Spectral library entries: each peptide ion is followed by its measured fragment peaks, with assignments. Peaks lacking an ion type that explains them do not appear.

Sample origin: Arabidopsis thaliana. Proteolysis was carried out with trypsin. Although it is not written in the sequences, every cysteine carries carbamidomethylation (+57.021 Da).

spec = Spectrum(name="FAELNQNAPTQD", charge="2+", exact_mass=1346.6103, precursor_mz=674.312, ms2={181.0975: (17, "internal PT-H2O"), 186.0861: (7, "internal NA"), 191.1182: (22, "a2"), 199.1074: (13, "internal PT"), 219.1136: (35, "b2"), 230.1138: (17, "internal TQ"), 243.1095: (20, "internal NQ"), 244.0925: (52, "y2-H2O"), 245.0760: (26, "y2-NH3"), 262.1029: (35, "y2"), 309.1565: (16, "internal PTQ-H2O"), 327.1662: (13, "internal PTQ"), 348.1549: (29, "b3"), 363.1505: (16, "y3"), 442.1896: (17, "y4-H2O"), 443.1810: (7, "y4-NH3"), 460.2047: (100, "y4"), 531.2432: (17, "y5"), 871.4031: (22, "b8-NH3"), 888.4161: (25, "b8")})
Conf.: 0.99

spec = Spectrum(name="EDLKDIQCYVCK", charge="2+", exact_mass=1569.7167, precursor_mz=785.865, ms2={147.1131: (25, "y1"), 245.0772: (32, "b2"), 289.1328: (16, "y2-H2O"), 307.1431: (75, "y2"), 406.2077: (21, "y3"), 583.2683: (33, "b9++"), 607.2911: (32, "y9++"), 663.8336: (52, "y10++"), 776.8611: (100, "precursor-H2O++"), 857.3652: (39, "y6"), 1085.4775: (80, "y8")})
Conf.: 0.85
Next best: EDLKDVQCYICK | 0.10